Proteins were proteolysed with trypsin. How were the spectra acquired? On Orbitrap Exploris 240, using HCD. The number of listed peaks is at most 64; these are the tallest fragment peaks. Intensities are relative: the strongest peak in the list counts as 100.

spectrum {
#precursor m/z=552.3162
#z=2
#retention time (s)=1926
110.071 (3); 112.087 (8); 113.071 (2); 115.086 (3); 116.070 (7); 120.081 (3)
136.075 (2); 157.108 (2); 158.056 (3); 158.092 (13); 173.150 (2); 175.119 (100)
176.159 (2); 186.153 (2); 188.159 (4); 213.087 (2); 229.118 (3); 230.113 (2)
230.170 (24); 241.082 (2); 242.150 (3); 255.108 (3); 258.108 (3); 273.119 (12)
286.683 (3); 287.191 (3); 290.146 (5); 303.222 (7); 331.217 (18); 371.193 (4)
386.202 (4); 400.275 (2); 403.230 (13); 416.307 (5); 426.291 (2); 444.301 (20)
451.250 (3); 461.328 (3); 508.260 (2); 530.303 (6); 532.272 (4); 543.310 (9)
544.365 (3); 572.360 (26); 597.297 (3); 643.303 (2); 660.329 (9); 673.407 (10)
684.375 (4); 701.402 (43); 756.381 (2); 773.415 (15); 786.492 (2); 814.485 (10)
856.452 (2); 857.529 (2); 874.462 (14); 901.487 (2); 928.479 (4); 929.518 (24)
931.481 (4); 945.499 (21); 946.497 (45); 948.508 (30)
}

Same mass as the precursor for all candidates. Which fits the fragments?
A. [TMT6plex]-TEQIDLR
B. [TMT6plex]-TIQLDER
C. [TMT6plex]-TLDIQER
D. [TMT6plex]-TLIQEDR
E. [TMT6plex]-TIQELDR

Which one? E, [TMT6plex]-TIQELDR. Matched b and y ions: 6 for A, 8 for B, 6 for C, 8 for D and 12 for E.

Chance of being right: 0.99
Fragment annotation: 112.087 = imm. R-17 | 157.108 = y(1)-18 | 158.092 = y(1)-17 | 175.119 = y(1) | 229.118 = int. LD | 230.113 = int. QE-28 | 230.170 = intact tag | 242.150 = int. IQ | 258.108 = int. QE | 273.119 = y(2)-17 | 290.146 = y(2) | 303.222 = a(1) | 331.217 = b(1) | 371.193 = int. IQE | 386.202 = y(3)-17 | 403.230 = y(3) | 416.307 = a(2) | 426.291 = b(2)-18 | 444.301 = b(2) | 532.272 = y(4) | 543.310 = parent-18^2+ | 544.365 = a(3) | 572.360 = b(3) | 643.303 = y(5)-17 | 660.329 = y(5) | 673.407 = a(4) | 684.375 = b(4)-17 | 701.402 = b(4) | 756.381 = y(6)-17 | 773.415 = y(6) | 786.492 = a(5) | 814.485 = b(5) | 929.518 = b(6)